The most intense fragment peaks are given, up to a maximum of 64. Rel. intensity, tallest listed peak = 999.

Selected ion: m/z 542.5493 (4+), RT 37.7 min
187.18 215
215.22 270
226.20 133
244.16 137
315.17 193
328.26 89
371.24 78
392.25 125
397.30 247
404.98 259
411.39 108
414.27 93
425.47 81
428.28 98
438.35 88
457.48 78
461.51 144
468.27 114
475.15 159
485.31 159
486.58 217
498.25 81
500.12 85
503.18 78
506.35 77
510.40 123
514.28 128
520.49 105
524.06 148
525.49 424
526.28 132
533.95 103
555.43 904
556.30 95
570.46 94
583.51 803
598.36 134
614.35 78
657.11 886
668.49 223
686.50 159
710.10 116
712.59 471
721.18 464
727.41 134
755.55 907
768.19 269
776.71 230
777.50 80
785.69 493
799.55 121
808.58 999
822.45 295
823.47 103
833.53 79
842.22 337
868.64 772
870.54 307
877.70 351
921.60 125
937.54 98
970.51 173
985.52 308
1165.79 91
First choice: GINEALEQFDEIPK[Methyl]PVVVR, 75% / something unlisted, 25%
Neutral mass: 2166.168 Da
Marked peaks:
187.18 215 y3(2+)
215.22 270 ?
226.20 133 ?
244.16 137 ?
315.17 193 ?
328.26 89 ?
371.24 78 ?
392.25 125 ?
397.30 247 ?
404.98 259 y7(2+)
411.39 108 ?
414.27 93 b4
425.47 81 ?
428.28 98 ?
438.35 88 ?
457.48 78 ?
461.51 144 y8(2+)
468.27 114 b5-NH3
475.15 159 ?
485.31 159 b5
486.58 217 ?
498.25 81 ?
500.12 85 ?
503.18 78 ?
506.35 77 ?
510.40 123 ?
514.28 128 ?
520.49 105 ?
524.06 148 y13(3+)
525.49 424 ?
526.28 132 ?
533.95 103 ?
555.43 904 ?
556.30 95 ?
570.46 94 ?
583.51 803 y10(2+)
598.36 134 b6
614.35 78 ?
657.11 886 y11(2+)
668.49 223 ?
686.50 159 ?
710.10 116 ?
712.59 471 ?
721.18 464 y12(2+)
727.41 134 b7
755.55 907 ?
768.19 269 ?
776.71 230 ?
777.50 80 ?
785.69 493 y13(2+)
799.55 121 ?
808.58 999 y7
822.45 295 ?
823.47 103 ?
833.53 79 ?
842.22 337 y14(2+)
868.64 772 ?
870.54 307 ?
877.70 351 y15(2+)
921.60 125 y8
937.54 98 ?
970.51 173 ?
985.52 308 ?
1165.79 91 y10

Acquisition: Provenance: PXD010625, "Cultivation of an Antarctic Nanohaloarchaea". Recorded for this sample: run type: fraction series; organism: Candidatus Nanohaloarchaeum antarcticus with Halorubrum lacusprofundi (enrichment co-culture); material: cells (whole cell protein extract); extract: SDS-PAGE gel slice, in-gel trypsin digest; fraction: gel slice 52-95 kDa. Protein cleavage by trypsin. Source instrument: Orbitrap Fusion Lumos. Low-resolution MS/MS; allow 0.5 m/z on fragment masses.